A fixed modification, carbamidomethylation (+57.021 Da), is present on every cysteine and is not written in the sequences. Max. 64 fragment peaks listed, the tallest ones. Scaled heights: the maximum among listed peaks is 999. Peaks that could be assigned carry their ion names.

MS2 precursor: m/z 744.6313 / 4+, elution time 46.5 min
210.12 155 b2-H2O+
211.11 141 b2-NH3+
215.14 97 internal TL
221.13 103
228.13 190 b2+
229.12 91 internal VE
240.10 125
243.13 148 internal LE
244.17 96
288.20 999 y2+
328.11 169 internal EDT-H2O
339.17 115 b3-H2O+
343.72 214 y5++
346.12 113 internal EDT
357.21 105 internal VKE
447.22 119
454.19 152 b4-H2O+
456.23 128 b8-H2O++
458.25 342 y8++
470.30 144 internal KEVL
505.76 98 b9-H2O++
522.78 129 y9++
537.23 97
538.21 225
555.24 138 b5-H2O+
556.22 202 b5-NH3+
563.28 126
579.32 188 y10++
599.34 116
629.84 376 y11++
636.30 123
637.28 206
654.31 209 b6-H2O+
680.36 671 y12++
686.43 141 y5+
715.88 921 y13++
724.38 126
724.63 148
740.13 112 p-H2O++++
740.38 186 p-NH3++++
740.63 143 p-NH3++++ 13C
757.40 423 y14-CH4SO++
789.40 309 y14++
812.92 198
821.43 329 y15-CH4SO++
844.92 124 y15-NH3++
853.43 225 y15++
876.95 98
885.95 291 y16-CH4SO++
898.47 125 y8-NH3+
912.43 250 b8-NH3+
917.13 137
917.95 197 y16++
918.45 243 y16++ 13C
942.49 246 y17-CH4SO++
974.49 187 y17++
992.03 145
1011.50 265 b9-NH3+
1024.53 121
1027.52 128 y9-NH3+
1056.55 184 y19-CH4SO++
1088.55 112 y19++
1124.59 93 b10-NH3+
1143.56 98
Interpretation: QVEDTVKEVLEQM(ox)ATTLEGGDRIEIR 99%
Formula: C124H211N35O47S; Bond coverage: 14 of 25; Taxon: Aliivibrio salmonicida; Stretches of unproven order: Q1-V2, E3-K7, E8-V9, G19-D21, R22-E24, I25-R26

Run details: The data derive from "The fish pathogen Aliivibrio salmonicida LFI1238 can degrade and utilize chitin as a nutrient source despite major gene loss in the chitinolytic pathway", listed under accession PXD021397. Sampled organism(s): Aliivibrio salmonicida LFI1238. Conditions of this sample: strain: LFI1238; medium: minimal medium with 1% beta-chitin as sole carbon source; time: mid-exponential phase. Cleavage enzyme: trypsin. Instrument used: Q Exactive. Fragmentation used: HCD.